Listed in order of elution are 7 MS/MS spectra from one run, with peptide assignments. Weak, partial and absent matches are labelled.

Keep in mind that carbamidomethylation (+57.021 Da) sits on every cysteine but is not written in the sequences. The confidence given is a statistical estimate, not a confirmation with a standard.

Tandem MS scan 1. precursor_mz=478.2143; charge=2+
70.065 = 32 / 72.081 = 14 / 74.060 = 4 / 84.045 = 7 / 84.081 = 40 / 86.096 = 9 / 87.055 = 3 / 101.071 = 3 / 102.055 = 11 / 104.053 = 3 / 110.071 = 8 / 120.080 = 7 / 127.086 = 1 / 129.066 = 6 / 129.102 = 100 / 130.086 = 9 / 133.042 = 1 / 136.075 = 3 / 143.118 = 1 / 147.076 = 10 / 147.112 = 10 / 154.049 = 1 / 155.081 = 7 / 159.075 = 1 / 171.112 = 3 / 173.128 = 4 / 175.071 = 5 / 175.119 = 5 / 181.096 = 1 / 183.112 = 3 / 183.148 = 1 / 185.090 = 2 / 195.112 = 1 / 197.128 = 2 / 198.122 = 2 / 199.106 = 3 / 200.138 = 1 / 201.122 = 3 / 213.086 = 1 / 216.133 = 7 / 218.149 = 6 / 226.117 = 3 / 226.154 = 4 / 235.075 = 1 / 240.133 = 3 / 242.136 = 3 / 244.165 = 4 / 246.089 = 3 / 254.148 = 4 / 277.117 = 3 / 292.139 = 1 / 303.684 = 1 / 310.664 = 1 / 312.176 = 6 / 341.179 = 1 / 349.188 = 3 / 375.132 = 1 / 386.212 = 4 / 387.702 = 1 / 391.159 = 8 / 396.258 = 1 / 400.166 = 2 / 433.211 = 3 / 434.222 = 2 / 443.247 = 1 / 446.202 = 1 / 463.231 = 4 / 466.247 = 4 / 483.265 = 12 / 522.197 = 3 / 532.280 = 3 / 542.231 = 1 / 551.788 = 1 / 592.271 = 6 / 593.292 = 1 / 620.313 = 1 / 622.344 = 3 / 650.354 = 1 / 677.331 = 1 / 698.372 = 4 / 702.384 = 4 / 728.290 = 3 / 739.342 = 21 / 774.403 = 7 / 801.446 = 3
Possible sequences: no peptide assigned

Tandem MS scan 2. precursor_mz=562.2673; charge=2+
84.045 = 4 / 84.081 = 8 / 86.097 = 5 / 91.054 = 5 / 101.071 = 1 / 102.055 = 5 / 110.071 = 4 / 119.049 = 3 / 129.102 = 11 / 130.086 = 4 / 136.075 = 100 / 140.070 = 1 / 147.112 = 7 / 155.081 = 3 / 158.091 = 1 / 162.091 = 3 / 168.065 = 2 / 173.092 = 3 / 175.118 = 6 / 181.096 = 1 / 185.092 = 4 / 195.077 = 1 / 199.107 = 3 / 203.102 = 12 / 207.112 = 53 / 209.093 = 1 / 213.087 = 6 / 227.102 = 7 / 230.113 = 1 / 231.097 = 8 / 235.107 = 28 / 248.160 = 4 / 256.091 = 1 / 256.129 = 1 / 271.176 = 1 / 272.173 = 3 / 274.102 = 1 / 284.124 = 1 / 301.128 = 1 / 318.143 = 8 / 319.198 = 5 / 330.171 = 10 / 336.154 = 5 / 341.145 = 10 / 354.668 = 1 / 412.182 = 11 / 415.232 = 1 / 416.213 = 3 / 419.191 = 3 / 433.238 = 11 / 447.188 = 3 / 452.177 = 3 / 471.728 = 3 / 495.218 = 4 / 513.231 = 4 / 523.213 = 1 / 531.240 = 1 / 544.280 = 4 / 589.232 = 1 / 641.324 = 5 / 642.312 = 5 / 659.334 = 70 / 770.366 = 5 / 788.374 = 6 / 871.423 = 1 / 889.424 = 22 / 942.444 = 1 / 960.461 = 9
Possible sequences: no reliable match

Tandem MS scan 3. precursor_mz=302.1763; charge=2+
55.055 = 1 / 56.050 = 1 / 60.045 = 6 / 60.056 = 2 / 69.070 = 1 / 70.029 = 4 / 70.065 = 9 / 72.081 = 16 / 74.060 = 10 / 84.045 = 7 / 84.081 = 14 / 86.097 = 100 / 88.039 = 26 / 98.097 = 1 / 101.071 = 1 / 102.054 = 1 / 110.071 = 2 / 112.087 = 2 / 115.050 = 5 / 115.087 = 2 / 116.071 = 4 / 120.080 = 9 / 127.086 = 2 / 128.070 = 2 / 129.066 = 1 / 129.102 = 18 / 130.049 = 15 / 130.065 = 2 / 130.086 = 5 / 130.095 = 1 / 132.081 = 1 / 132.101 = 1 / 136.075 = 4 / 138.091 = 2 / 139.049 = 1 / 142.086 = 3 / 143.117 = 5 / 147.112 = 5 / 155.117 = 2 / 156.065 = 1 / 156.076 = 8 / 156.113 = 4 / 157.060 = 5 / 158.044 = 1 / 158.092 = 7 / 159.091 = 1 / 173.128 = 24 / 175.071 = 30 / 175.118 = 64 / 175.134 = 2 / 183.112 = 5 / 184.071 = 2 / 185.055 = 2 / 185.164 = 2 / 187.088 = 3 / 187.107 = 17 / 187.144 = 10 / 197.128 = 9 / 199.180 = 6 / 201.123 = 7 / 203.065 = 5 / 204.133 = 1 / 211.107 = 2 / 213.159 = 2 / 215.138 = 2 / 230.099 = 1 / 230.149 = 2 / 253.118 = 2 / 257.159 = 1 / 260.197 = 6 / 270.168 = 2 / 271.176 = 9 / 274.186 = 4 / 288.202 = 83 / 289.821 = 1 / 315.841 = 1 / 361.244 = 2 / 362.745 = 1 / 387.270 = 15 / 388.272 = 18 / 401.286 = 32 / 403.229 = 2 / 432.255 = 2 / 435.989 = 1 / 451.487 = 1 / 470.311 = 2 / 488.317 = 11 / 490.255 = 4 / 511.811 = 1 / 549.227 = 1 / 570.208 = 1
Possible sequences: none found

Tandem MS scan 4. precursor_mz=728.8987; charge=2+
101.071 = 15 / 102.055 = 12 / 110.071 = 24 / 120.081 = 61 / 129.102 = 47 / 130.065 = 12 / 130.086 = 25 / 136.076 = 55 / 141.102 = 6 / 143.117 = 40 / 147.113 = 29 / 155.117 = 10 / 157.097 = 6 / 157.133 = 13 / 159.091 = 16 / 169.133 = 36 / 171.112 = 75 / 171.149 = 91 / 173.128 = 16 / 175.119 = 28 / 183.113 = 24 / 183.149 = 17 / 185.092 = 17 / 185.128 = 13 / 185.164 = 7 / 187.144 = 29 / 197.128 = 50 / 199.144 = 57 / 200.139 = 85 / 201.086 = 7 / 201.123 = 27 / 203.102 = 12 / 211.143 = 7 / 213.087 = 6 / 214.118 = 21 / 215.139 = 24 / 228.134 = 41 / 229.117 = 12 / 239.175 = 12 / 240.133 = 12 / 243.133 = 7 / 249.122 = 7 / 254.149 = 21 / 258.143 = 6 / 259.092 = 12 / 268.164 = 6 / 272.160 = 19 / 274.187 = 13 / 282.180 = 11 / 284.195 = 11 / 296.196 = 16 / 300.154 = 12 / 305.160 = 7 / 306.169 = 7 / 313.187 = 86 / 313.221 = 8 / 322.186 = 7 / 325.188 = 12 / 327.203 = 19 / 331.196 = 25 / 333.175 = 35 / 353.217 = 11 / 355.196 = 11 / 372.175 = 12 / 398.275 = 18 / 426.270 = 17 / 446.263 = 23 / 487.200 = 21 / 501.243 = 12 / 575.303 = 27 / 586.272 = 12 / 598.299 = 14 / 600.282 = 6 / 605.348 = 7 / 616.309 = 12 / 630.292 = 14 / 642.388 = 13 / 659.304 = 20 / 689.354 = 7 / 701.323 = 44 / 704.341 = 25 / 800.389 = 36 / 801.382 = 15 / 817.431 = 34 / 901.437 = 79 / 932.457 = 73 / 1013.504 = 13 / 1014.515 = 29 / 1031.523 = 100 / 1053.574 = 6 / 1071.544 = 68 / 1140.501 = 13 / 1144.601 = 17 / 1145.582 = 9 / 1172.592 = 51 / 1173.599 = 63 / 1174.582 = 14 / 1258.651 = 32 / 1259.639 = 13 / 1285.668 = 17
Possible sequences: not identified

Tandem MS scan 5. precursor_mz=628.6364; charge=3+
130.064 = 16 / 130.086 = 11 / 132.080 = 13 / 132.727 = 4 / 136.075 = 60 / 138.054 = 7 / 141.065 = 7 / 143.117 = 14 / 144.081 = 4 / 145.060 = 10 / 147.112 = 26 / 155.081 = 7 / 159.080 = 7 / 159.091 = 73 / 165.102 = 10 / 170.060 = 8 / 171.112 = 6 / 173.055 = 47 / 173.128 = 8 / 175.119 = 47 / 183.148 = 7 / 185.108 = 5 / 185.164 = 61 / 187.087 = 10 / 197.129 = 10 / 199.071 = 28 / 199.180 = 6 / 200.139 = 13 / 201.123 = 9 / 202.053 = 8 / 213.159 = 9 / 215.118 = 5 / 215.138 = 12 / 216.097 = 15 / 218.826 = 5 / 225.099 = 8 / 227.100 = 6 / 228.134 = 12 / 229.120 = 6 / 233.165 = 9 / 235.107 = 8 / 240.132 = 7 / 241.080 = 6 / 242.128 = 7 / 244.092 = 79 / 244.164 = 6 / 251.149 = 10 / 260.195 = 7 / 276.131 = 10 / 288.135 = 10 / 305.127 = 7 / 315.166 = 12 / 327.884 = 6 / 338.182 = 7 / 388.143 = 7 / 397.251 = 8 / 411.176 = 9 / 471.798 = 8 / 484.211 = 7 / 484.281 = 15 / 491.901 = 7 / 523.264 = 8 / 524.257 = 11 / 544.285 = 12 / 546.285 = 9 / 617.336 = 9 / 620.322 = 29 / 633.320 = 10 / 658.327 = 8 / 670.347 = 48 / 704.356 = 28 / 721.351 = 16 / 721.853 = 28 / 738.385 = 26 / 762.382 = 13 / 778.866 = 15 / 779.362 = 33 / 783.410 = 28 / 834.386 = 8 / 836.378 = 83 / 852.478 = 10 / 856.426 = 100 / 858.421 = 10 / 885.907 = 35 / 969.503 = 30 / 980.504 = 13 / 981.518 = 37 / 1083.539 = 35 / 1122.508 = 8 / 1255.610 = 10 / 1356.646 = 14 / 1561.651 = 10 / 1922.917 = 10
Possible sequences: {"LVDDSDRNWLFNYAR": 0.98}
Assignments: imm Y 136.075, imm W 159.091, y1 175.119, a2 185.164, b2 213.159, y4 523.264, y9++ 620.322, y11++ 721.351, y11++ 13C 721.853, y12++ 778.866, y6 783.410, y13++ 836.378, y14++ 885.907, y7 969.503, y8 1083.539

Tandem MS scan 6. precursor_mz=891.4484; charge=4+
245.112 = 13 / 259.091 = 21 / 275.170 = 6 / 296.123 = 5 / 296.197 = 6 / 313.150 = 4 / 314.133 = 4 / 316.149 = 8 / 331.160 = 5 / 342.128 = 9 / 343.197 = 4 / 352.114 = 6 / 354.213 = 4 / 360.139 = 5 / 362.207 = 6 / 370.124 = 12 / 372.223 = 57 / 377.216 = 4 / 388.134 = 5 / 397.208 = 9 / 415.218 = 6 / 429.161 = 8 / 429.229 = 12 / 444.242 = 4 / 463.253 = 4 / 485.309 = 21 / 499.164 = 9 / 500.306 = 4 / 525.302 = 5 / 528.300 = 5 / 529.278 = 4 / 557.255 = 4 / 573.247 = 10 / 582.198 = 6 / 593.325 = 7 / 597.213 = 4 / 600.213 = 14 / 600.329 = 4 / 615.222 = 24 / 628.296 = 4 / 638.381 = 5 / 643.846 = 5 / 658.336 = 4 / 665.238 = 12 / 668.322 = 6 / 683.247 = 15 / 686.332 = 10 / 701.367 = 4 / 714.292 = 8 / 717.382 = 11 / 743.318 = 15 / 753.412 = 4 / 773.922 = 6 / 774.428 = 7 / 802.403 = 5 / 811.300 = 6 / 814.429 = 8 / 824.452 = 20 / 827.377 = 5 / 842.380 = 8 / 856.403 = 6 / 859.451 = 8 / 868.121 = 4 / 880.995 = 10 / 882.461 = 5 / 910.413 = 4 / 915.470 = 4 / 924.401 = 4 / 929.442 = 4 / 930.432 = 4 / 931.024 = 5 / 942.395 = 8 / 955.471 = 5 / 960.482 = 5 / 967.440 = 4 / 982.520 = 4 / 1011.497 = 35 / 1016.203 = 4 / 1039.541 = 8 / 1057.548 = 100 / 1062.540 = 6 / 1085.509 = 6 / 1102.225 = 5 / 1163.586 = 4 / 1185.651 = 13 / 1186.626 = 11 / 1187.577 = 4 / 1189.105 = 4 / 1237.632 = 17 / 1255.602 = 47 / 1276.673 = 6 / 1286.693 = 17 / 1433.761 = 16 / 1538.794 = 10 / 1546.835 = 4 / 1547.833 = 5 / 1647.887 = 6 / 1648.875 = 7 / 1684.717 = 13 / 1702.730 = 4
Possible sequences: unidentified

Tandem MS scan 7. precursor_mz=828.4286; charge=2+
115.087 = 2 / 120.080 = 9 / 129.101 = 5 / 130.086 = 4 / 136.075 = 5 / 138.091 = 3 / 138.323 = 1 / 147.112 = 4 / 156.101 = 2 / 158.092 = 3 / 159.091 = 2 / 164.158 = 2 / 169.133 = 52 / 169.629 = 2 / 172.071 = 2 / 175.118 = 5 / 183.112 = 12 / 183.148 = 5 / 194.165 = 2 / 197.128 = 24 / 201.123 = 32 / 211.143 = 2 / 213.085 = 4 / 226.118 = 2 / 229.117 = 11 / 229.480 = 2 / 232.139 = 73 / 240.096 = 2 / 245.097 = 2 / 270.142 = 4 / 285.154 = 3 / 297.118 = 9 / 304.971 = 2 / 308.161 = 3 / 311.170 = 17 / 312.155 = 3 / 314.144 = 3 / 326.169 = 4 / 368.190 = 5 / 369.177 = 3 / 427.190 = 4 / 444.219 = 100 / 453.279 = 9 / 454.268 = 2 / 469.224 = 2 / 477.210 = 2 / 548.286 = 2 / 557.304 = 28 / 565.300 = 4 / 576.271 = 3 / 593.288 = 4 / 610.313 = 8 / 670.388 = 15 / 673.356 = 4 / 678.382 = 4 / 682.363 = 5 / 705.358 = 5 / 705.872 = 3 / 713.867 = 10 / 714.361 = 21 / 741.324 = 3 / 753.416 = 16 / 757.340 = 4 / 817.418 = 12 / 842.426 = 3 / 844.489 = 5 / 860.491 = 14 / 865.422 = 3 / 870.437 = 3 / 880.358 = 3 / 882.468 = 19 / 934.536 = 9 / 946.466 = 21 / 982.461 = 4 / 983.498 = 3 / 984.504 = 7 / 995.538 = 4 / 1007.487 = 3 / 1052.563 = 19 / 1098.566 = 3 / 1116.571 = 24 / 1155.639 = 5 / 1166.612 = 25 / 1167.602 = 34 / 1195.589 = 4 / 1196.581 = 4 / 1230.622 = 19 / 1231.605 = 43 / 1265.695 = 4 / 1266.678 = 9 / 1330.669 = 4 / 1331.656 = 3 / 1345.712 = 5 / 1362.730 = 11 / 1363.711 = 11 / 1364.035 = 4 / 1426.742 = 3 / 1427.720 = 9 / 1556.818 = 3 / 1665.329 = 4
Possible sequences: unassigned
Some peaks fit a peptide that may have been co-isolated: EVPVNGLEM[Oxidation]LLPDGR (2+, m/z 827.93): y1 175.118, b2 229.117, y2 232.139, b3 326.169, y4 444.219, y5 557.304, y6 670.388, y7 817.418, y8 946.466, y10 1116.571, y11 1230.622, y13 1426.742

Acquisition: The material is from Mytilus edulis. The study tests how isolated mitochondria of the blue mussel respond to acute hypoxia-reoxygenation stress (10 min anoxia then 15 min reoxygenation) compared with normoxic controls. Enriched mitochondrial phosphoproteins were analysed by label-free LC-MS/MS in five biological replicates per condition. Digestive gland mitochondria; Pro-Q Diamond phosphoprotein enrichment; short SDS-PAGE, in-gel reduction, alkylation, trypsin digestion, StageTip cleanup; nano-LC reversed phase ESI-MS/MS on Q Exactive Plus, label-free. Conditions of this sample: material: digestive gland mitochondria; extract: phosphoprotein enrichment; treatment: normoxic control. Digestion protease: trypsin.